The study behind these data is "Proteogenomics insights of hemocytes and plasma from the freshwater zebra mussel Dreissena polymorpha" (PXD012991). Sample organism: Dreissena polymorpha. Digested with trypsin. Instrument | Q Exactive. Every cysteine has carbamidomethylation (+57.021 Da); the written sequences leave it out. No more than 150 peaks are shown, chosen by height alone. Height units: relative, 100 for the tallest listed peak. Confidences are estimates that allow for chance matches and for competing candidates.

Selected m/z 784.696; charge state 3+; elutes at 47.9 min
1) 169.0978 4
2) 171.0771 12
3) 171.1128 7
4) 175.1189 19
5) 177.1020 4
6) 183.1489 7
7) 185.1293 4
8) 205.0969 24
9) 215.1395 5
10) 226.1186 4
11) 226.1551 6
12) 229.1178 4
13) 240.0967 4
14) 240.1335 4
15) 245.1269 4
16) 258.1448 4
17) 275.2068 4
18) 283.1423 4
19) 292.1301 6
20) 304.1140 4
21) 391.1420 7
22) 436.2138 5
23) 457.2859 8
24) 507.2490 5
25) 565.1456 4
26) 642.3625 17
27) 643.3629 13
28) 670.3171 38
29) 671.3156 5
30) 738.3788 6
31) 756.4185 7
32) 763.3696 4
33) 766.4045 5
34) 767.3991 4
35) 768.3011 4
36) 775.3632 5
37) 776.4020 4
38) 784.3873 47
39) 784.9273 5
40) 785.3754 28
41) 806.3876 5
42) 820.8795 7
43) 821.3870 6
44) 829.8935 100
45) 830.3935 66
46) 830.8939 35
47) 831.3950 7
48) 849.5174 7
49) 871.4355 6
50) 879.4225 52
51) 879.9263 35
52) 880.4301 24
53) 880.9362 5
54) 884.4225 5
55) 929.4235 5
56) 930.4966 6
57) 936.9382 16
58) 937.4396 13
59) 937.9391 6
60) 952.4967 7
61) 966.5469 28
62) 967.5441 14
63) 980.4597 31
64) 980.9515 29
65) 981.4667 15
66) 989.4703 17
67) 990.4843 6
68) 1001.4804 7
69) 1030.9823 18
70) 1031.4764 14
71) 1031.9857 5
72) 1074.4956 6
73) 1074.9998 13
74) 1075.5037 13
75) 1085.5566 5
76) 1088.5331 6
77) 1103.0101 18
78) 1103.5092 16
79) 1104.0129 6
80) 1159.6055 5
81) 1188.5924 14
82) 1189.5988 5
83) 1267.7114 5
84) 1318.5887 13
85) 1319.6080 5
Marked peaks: {"175.12": "y1+", "436.21": "y4+", "507.25": "y5+", "670.32": "y6+", "884.42": "y8+", "1318.59": "y12+", "829.89": "y15++", "879.42": "y16++", "936.94": "y17++", "980.46": "y18++", "1030.98": "y19++", "1074.50": "y20++", "1103.01": "y21++", "205.10": "b2+", "292.13": "b3+", "245.13": "y2-NH3+", "820.88": "y15-H2O++", "775.36": "b15-H2O++", "177.10": "a2+", "304.11": "internal-TSD", "671.32": "y6+ M+1", "821.39": "y15-H2O++ M+1", "830.39": "y15++ M+1", "830.89": "y15++ M+2", "831.40": "y15++ M+3", "879.93": "y16++ M+1", "880.43": "y16++ M+2", "880.94": "y16++ M+3", "937.44": "y17++ M+1", "937.94": "y17++ M+2", "1031.48": "y19++ M+1", "1031.99": "y19++ M+2", "1075.00": "y20++ M+1", "1075.50": "y20++ M+2", "1103.51": "y21++ M+1", "1104.01": "y21++ M+2"}
Putative IDs:
  FGSTSDVPSRPSSYVDYASSSR: very strong, 99%
Calculated mass: 2351.0666 Da | Share of listed intensity explained: 60% | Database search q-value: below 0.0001 | Order not shown by the fragments: P8-R10, P11-Y14, V15-D16